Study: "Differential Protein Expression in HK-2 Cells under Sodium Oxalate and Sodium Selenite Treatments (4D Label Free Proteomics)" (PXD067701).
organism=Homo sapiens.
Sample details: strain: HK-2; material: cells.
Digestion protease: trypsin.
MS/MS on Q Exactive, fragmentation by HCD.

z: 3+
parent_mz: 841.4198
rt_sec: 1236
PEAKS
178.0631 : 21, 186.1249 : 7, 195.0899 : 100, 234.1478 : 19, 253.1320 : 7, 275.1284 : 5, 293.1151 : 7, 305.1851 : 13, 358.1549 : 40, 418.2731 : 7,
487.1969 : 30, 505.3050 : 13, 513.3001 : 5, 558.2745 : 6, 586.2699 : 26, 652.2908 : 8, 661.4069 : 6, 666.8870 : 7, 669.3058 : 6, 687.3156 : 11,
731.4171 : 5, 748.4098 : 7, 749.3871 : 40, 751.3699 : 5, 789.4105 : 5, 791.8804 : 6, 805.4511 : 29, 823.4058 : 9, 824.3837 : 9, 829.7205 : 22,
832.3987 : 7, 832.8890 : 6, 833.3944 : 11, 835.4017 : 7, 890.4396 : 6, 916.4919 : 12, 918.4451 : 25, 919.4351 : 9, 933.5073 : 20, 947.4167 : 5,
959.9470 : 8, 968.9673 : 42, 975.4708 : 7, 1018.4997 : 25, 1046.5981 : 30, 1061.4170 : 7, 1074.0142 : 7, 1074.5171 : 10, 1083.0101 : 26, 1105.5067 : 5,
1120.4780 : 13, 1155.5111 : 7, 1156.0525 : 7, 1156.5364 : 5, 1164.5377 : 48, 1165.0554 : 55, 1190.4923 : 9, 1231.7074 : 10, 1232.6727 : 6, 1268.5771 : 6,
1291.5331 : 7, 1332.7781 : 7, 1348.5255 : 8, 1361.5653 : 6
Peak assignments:
y2: 234.1478
y3: 305.1851
y4: 418.2731
y5: 505.3050
y7: 661.4069
y9: 805.4511
y10: 933.5073
y11: 1046.5981
y13: 1231.7074
y14: 1332.7781
y14^2+: 666.8870
y15^2+: 731.4171
y19^2+: 918.4451
y20^2+: 968.9673
y21^2+: 1018.4997
b2: 195.0899
b3: 358.1549
b4: 487.1969
b5: 586.2699
b6: 687.3156
b10: 1061.4170
b11: 1190.4923
b12: 1291.5331
b13: 1348.5255
b19^2+: 959.9470
y10-17: 916.4919
y22-18^2+: 1074.0142
y22-17^2+: 1074.5171
y23-17^2+: 1156.0525
b6-18: 669.3058
a5: 558.2745
prec-18^3+: 835.4017
internal GK: 186.1249
internal YE: 293.1151
Likeliest peptide: GHYEVTGSDDETGKLQGSGVSLASK
Posterior probability: 99%
PTMs: none; Chemical formula: C105H168N30O42; Explained intensity: 60%; Bonds covered: 18 of 24; Measured neutral mass: 2521.238 Da; Stretches of unproven order: G1-H2, G7-D10, G17-S18, S24-K25